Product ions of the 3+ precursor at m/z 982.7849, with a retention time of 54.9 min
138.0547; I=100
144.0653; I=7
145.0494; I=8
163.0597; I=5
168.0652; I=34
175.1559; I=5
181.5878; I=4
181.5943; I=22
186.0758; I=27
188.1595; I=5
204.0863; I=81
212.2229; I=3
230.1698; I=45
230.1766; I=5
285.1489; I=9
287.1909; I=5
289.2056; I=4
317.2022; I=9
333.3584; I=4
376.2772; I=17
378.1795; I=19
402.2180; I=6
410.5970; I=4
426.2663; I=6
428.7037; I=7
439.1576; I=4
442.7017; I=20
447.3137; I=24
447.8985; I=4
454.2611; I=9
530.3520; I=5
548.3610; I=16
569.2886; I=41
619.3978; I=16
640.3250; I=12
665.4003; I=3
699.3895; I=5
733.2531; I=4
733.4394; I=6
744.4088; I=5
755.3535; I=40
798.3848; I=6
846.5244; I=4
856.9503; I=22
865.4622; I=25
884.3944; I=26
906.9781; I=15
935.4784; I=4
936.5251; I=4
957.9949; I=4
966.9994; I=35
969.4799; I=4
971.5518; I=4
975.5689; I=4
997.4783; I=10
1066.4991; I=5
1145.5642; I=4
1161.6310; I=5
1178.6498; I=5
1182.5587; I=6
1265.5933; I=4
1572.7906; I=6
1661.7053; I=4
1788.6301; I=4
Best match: (+229.16)-SHDADELN(+1216.42)ATAK(+229.16) (prob. 90%)
PTMs: a TMT 6/10/11-plex tag on the N-terminus, an N-glycan of composition HexNAc2Hex5 on N8 and a TMT 6/10/11-plex tag on K12; Monoisotopic mass: 2945.3277 Da; Backbone bonds with an ion: 11 of 11; Precursor neutral mass: 2945.333 Da; Residues the ladder does not order: none
Fragment ions: 138.0547 = oxonium HexNAc fragment, 144.0653 = oxonium HexNAc fragment, 168.0652 = oxonium HexNAc-2H2O, 186.0758 = oxonium HexNAc-H2O, 204.0863 = oxonium HexNAc, 230.1698 = intact tag, 285.1489 = b3²⁺, 289.2056 = a1, 317.2022 = b1, 376.2772 = y1, 378.1795 = b5²⁺, 426.2663 = a2, 439.1576 = HDAD internal, 442.7017 = b6²⁺, 447.3137 = y2, 454.2611 = b2, 530.3520 = y3-H2O, 548.3610 = y3, 569.2886 = b3, 619.3978 = y4, 640.3250 = b4, 733.4394 = y5, 755.3535 = b5, 846.5244 = y6, 865.4622 = Y0²⁺, 884.3944 = b6, 966.9994 = Y1²⁺, 969.4799 = a7, 975.5689 = y7, 997.4783 = b7, 1161.6310 = y9, 1182.5587 = b9, 1265.5933 = b10-H2O

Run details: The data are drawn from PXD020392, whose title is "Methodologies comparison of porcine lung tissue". Sample from Sus scrofa domesticus. Experimental condition: material: lung tissue; tmt mix: control and hydrogen sulfide inhalation lung samples; fraction: fraction 4. Digestion was done with trypsin. Note that the data were acquired on Orbitrap Fusion Lumos with HCD fragmentation.